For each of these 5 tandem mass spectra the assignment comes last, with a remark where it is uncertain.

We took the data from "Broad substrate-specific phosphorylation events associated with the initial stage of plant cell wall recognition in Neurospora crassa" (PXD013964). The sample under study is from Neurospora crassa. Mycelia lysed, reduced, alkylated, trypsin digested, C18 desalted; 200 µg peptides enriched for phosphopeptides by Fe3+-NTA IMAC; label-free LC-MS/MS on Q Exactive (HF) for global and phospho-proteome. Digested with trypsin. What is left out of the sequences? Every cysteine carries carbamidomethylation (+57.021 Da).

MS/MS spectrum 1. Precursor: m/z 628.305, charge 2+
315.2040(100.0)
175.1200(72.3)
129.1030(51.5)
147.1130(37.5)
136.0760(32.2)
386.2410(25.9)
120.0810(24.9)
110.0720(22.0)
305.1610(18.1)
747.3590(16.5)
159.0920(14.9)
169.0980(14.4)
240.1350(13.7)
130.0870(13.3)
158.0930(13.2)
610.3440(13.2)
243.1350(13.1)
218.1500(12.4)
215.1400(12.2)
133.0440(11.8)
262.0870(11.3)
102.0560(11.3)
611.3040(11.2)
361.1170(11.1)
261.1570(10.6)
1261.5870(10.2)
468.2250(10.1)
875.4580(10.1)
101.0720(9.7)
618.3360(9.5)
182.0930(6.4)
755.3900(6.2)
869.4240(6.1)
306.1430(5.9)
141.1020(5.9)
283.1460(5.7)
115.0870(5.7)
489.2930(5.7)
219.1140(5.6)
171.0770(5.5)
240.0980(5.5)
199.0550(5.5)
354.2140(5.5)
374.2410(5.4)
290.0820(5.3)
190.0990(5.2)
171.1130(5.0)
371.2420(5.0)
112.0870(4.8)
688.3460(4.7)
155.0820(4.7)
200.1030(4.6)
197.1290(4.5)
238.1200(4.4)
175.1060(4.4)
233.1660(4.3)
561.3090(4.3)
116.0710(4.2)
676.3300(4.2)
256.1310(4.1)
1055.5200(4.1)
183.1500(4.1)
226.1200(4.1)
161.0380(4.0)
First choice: QAWNHEWKR picked at isotope +1
Assignment confidence: 0.85
Next best: nothing close
Molecular formula: C57H79N19O14 | Precursor neutral mass: 1254.595 Da (M+1 peak) | Order not fixed by the main ion series: Q1-A2, W7-K8
Ion assignments:
315.2040(100.0) <unknown>
175.1200(72.3) <y1>
129.1030(51.5) <unknown>
147.1130(37.5) <unknown>
136.0760(32.2) <unknown>
386.2410(25.9) <unknown>
120.0810(24.9) <unknown>
110.0720(22.0) <Imm-H>
305.1610(18.1) <unknown>
747.3590(16.5) <unknown>
159.0920(14.9) <Imm-W>
169.0980(14.4) <unknown>
240.1350(13.7) <unknown>
130.0870(13.3) <unknown>
158.0930(13.2) <y1-NH3>
610.3440(13.2) <unknown>
243.1350(13.1) <unknown>
218.1500(12.4) <unknown>
215.1400(12.2) <unknown>
133.0440(11.8) <unknown>
262.0870(11.3) <unknown>
102.0560(11.3) <Imm-E>
611.3040(11.2) <unknown>
361.1170(11.1) <unknown>
261.1570(10.6) <unknown>
1261.5870(10.2) <unknown>
468.2250(10.1) <unknown>
875.4580(10.1) <unknown>
101.0720(9.7) <a1>
618.3360(9.5) <y4>
182.0930(6.4) <b2-H2O>
755.3900(6.2) <y5>
869.4240(6.1) <y6>
306.1430(5.9) <unknown>
141.1020(5.9) <unknown>
283.1460(5.7) <unknown>
115.0870(5.7) <unknown>
489.2930(5.7) <y3>
219.1140(5.6) <unknown>
171.0770(5.5) <unknown>
240.0980(5.5) <unknown>
199.0550(5.5) <unknown>
354.2140(5.5) <unknown>
374.2410(5.4) <unknown>
290.0820(5.3) <unknown>
190.0990(5.2) <unknown>
171.1130(5.0) <unknown>
371.2420(5.0) <unknown>
112.0870(4.8) <Imm-R-NH3>
688.3460(4.7) <unknown>
155.0820(4.7) <unknown>
200.1030(4.6) <b2>
197.1290(4.5) <unknown>
238.1200(4.4) <unknown>
175.1060(4.4) <unknown>
233.1660(4.3) <unknown>
561.3090(4.3) <unknown>
116.0710(4.2) <unknown>
676.3300(4.2) <unknown>
256.1310(4.1) <unknown>
1055.5200(4.1) <y7>
183.1500(4.1) <unknown>
226.1200(4.1) <unknown>
161.0380(4.0) <unknown>

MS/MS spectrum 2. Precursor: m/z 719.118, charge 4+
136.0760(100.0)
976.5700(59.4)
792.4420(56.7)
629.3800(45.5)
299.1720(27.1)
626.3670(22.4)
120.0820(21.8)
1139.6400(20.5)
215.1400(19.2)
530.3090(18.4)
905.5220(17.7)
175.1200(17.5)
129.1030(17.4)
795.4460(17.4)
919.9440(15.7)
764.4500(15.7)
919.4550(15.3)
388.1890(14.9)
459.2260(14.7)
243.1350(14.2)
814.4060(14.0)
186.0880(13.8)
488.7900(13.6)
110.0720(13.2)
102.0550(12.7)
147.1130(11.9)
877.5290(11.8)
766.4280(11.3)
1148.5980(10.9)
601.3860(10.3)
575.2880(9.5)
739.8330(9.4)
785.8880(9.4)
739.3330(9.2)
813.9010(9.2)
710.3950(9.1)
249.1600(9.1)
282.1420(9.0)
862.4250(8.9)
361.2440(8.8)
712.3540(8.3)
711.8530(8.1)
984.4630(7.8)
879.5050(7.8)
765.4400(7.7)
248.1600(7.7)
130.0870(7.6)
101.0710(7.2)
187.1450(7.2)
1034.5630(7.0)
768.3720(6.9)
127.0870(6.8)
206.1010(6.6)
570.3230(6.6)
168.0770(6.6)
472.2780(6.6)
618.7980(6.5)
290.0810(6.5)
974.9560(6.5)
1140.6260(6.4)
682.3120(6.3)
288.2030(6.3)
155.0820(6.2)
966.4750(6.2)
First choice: RPYLVYLEGGPGFGNREPQDHQLTK picked at isotope +2
Assignment confidence: 0.60
Next best: RPYLVYLEGGPGFGN[Deamidated]REPQDHQLTK picked at isotope +1 (prob. 0.30); RPYLVYLEGGPGFGNREPQ[Deamidated]DHQLTK picked at isotope +1 (prob. 0.10)
The 1 Da shift has two readings: isotope or deamidation.
Precursor neutral mass: 2872.443 Da (M+2 peak)
Ion assignments for the leading candidate:
136.0760(100.0) <Imm-Y>
976.5700(59.4) <unknown>
792.4420(56.7) <b6>
629.3800(45.5) <b5>
299.1720(27.1) <unknown>
626.3670(22.4) <y5>
120.0820(21.8) <Imm-F>
1139.6400(20.5) <unknown>
215.1400(19.2) <internal LT>
530.3090(18.4) <b4>
905.5220(17.7) <b7>
175.1200(17.5) <unknown>
129.1030(17.4) <y1-H2O>
795.4460(17.4) <unknown>
919.9440(15.7) <unknown>
764.4500(15.7) <unknown>
919.4550(15.3) <y17 2+>
388.1890(14.9) <unknown>
459.2260(14.7) <unknown>
243.1350(14.2) <internal LE>
814.4060(14.0) <y14 2+ M+1>
186.0880(13.8) <unknown>
488.7900(13.6) <unknown>
110.0720(13.2) <Imm-H>
102.0550(12.7) <Imm-E>
147.1130(11.9) <y1>
877.5290(11.8) <a7>
766.4280(11.3) <unknown>
1148.5980(10.9) <b10>
601.3860(10.3) <unknown>
575.2880(9.5) <y15 3+>
739.8330(9.4) <unknown>
785.8880(9.4) <unknown>
739.3330(9.2) <unknown>
813.9010(9.2) <y14 2+>
710.3950(9.1) <unknown>
249.1600(9.1) <unknown>
282.1420(9.0) <unknown>
862.4250(8.9) <y15 2+>
361.2440(8.8) <y3>
712.3540(8.3) <y12 2+ M+1>
711.8530(8.1) <y12 2+>
984.4630(7.8) <unknown>
879.5050(7.8) <unknown>
765.4400(7.7) <unknown>
248.1600(7.7) <y2>
130.0870(7.6) <y1-NH3>
101.0710(7.2) <Imm-Q>
187.1450(7.2) <internal LT-CO>
1034.5630(7.0) <b8>
768.3720(6.9) <unknown>
127.0870(6.8) <internal GP-CO>
206.1010(6.6) <unknown>
570.3230(6.6) <unknown>
168.0770(6.6) <unknown>
472.2780(6.6) <y4-NH3>
618.7980(6.5) <unknown>
290.0810(6.5) <unknown>
974.9560(6.5) <y18-H2O 2+>
1140.6260(6.4) <unknown>
682.3120(6.3) <unknown>
288.2030(6.3) <unknown>
155.0820(6.2) <internal GP>
966.4750(6.2) <unknown>

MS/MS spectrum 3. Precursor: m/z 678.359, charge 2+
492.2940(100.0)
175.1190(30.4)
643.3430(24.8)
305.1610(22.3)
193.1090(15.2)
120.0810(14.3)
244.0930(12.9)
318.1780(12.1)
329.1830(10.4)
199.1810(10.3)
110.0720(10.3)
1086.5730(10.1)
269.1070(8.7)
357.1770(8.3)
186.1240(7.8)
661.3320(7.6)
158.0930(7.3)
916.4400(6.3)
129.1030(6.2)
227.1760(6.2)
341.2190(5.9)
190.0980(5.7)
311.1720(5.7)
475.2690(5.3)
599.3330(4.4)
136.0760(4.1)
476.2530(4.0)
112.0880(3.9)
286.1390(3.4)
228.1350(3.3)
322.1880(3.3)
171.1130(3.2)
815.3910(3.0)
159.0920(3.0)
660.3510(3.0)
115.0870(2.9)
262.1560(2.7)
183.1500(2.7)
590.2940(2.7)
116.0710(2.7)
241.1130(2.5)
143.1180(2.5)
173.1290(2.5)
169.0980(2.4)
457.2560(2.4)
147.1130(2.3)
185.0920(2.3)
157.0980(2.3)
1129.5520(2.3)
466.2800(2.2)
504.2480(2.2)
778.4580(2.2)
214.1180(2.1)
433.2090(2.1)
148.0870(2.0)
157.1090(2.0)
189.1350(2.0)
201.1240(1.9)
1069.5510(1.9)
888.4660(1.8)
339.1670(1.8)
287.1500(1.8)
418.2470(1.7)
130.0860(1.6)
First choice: IINVTGDPIDE[Methyl]R
Assignment confidence: 0.90
Next best: nothing close
Molecular formula: C58H98N16O21 | Precursor neutral mass: 1354.703 Da | Order not fixed by the main ion series: G6-D7, P8-I9
Ion assignments:
492.2940(100.0) <unknown>
175.1190(30.4) <y1>
643.3430(24.8) <y5>
305.1610(22.3) <unknown>
193.1090(15.2) <unknown>
120.0810(14.3) <unknown>
244.0930(12.9) <unknown>
318.1780(12.1) <y2>
329.1830(10.4) <unknown>
199.1810(10.3) <a2>
110.0720(10.3) <unknown>
1086.5730(10.1) <unknown>
269.1070(8.7) <unknown>
357.1770(8.3) <unknown>
186.1240(7.8) <unknown>
661.3320(7.6) <unknown>
158.0930(7.3) <y1-NH3>
916.4400(6.3) <y8>
129.1030(6.2) <unknown>
227.1760(6.2) <b2>
341.2190(5.9) <b3>
190.0980(5.7) <unknown>
311.1720(5.7) <unknown>
475.2690(5.3) <unknown>
599.3330(4.4) <unknown>
136.0760(4.1) <unknown>
476.2530(4.0) <unknown>
112.0880(3.9) <Imm-R-NH3>
286.1390(3.4) <unknown>
228.1350(3.3) <unknown>
322.1880(3.3) <unknown>
171.1130(3.2) <unknown>
815.3910(3.0) <y7>
159.0920(3.0) <unknown>
660.3510(3.0) <unknown>
115.0870(2.9) <unknown>
262.1560(2.7) <unknown>
183.1500(2.7) <unknown>
590.2940(2.7) <unknown>
116.0710(2.7) <unknown>
241.1130(2.5) <unknown>
143.1180(2.5) <unknown>
173.1290(2.5) <unknown>
169.0980(2.4) <unknown>
457.2560(2.4) <unknown>
147.1130(2.3) <unknown>
185.0920(2.3) <unknown>
157.0980(2.3) <unknown>
1129.5520(2.3) <y10>
466.2800(2.2) <unknown>
504.2480(2.2) <unknown>
778.4580(2.2) <unknown>
214.1180(2.1) <unknown>
433.2090(2.1) <y3>
148.0870(2.0) <unknown>
157.1090(2.0) <y1-H2O>
189.1350(2.0) <unknown>
201.1240(1.9) <unknown>
1069.5510(1.9) <unknown>
888.4660(1.8) <unknown>
339.1670(1.8) <unknown>
287.1500(1.8) <unknown>
418.2470(1.7) <unknown>
130.0860(1.6) <unknown>

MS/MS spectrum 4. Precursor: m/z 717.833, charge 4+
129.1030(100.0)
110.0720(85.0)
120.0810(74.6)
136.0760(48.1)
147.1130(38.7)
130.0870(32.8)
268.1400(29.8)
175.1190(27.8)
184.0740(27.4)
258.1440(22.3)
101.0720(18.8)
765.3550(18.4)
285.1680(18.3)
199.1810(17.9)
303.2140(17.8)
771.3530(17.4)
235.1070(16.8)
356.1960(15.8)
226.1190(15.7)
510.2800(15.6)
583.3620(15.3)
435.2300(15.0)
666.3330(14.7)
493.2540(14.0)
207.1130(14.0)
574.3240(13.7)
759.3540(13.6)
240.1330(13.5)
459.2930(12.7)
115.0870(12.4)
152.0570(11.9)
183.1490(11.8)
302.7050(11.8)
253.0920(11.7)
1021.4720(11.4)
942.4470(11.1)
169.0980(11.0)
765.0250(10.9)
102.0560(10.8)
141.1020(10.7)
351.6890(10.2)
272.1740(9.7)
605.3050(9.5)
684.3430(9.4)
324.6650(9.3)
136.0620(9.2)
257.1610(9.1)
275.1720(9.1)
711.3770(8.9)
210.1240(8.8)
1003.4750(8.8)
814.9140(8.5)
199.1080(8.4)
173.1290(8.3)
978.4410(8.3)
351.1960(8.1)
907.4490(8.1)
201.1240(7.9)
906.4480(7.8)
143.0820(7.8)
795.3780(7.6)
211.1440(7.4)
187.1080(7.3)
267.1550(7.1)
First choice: QRPQS[Phospho]SVDDFNYRPLDGTHDALQK picked at isotope +1
Assignment confidence: 0.35
Next best: QRPQSS[Phospho]VDDFNYRPLDGTHDALQK picked at isotope +1 (prob. 0.30); QRPQSSVDDFNY[Phospho]RPLDGTHDALQK picked at isotope +1 (prob. 0.10); QRPQSS[Phospho]VDDFN[Deamidated]YRPLDGTHDALQK (prob. 0.10)
Precursor neutral mass: 2867.303 Da (M+1 peak)
Ion assignments for the leading candidate:
129.1030(100.0) <y1-H2O>
110.0720(85.0) <Imm-H>
120.0810(74.6) <Imm-F>
136.0760(48.1) <Imm-Y>
147.1130(38.7) <y1>
130.0870(32.8) <y1-NH3>
268.1400(29.8) <b2-NH3>
175.1190(27.8) <unknown>
184.0740(27.4) <unknown>
258.1440(22.3) <y2-NH3>
101.0720(18.8) <a1>
765.3550(18.4) <unknown>
285.1680(18.3) <b2>
199.1810(17.9) <unknown>
303.2140(17.8) <unknown>
771.3530(17.4) <unknown>
235.1070(16.8) <unknown>
356.1960(15.8) <y6 2+>
226.1190(15.7) <internal PQ>
510.2800(15.6) <b4>
583.3620(15.3) <unknown>
435.2300(15.0) <y8 2+>
666.3330(14.7) <b6-H3PO4>
493.2540(14.0) <b4-NH3>
207.1130(14.0) <unknown>
574.3240(13.7) <y5>
759.3540(13.6) <unknown>
240.1330(13.5) <unknown>
459.2930(12.7) <y4>
115.0870(12.4) <unknown>
152.0570(11.9) <unknown>
183.1490(11.8) <internal PL-CO>
302.7050(11.8) <unknown>
253.0920(11.7) <internal HD>
1021.4720(11.4) <unknown>
942.4470(11.1) <unknown>
169.0980(11.0) <internal SV-H2O>
765.0250(10.9) <unknown>
102.0560(10.8) <unknown>
141.1020(10.7) <unknown>
351.6890(10.2) <unknown>
272.1740(9.7) <unknown>
605.3050(9.5) <unknown>
684.3430(9.4) <unknown>
324.6650(9.3) <unknown>
136.0620(9.2) <unknown>
257.1610(9.1) <y2-H2O>
275.1720(9.1) <y2>
711.3770(8.9) <y6>
210.1240(8.8) <unknown>
1003.4750(8.8) <unknown>
814.9140(8.5) <unknown>
199.1080(8.4) <unknown>
173.1290(8.3) <unknown>
978.4410(8.3) <unknown>
351.1960(8.1) <unknown>
907.4490(8.1) <unknown>
201.1240(7.9) <unknown>
906.4480(7.8) <unknown>
143.0820(7.8) <unknown>
795.3780(7.6) <unknown>
211.1440(7.4) <internal PL>
187.1080(7.3) <internal SV>
267.1550(7.1) <b2-H2O>

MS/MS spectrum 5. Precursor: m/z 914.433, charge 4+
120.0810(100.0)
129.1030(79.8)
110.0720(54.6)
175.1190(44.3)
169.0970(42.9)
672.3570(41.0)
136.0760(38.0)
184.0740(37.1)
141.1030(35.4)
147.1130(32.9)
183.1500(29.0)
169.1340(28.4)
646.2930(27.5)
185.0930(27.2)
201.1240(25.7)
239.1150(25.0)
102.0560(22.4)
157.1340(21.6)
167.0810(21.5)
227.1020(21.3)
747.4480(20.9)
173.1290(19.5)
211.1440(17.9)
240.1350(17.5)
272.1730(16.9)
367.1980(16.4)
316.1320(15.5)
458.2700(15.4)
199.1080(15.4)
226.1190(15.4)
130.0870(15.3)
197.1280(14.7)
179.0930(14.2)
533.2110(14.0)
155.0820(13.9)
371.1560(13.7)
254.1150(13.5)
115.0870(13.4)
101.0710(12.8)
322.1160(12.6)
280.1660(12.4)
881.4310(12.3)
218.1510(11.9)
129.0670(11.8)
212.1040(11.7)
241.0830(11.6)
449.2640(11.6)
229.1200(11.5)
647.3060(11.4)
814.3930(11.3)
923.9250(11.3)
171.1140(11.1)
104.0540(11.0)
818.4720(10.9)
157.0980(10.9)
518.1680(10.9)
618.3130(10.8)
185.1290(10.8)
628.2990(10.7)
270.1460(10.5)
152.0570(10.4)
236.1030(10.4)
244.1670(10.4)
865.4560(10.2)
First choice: HTMYIPAM[Oxidation]PVPDHPENPFPSS[Phospho]PSLPATASSIIR picked at isotope +1
Assignment confidence: 0.15
Next best: HTMYIPAM[Oxidation]PVPDHPENPFPS[Phospho]SPSLPATASSIIR picked at isotope +1 (prob. 0.10)
The site of the modification is ambiguous.
Precursor neutral mass: 3653.703 Da (M+1 peak)
Ion assignments for the leading candidate:
120.0810(100.0) <Imm-F>
129.1030(79.8) <unknown>
110.0720(54.6) <Imm-H>
175.1190(44.3) <y1>
169.0970(42.9) <unknown>
672.3570(41.0) <unknown>
136.0760(38.0) <Imm-Y>
184.0740(37.1) <unknown>
141.1030(35.4) <unknown>
147.1130(32.9) <unknown>
183.1500(29.0) <unknown>
169.1340(28.4) <unknown>
646.2930(27.5) <b5>
185.0930(27.2) <unknown>
201.1240(25.7) <unknown>
239.1150(25.0) <b2>
102.0560(22.4) <Imm-E>
157.1340(21.6) <unknown>
167.0810(21.5) <unknown>
227.1020(21.3) <unknown>
747.4480(20.9) <y7>
173.1290(19.5) <unknown>
211.1440(17.9) <unknown>
240.1350(17.5) <unknown>
272.1730(16.9) <unknown>
367.1980(16.4) <unknown>
316.1320(15.5) <internal PAM[Oxidation]>
458.2700(15.4) <y9 2+>
199.1080(15.4) <unknown>
226.1190(15.4) <unknown>
130.0870(15.3) <unknown>
197.1280(14.7) <unknown>
179.0930(14.2) <unknown>
533.2110(14.0) <b4>
155.0820(13.9) <unknown>
371.1560(13.7) <unknown>
254.1150(13.5) <unknown>
115.0870(13.4) <unknown>
101.0710(12.8) <unknown>
322.1160(12.6) <unknown>
280.1660(12.4) <unknown>
881.4310(12.3) <unknown>
218.1510(11.9) <unknown>
129.0670(11.8) <unknown>
212.1040(11.7) <unknown>
241.0830(11.6) <unknown>
449.2640(11.6) <y9-H2O 2+>
229.1200(11.5) <unknown>
647.3060(11.4) <unknown>
814.3930(11.3) <b7>
923.9250(11.3) <b16 2+>
171.1140(11.1) <unknown>
104.0540(11.0) <Imm-M>
818.4720(10.9) <y8>
157.0980(10.9) <unknown>
518.1680(10.9) <unknown>
618.3130(10.8) <unknown>
185.1290(10.8) <unknown>
628.2990(10.7) <b5-H2O>
270.1460(10.5) <internal PAT>
152.0570(10.4) <unknown>
236.1030(10.4) <unknown>
244.1670(10.4) <unknown>
865.4560(10.2) <unknown>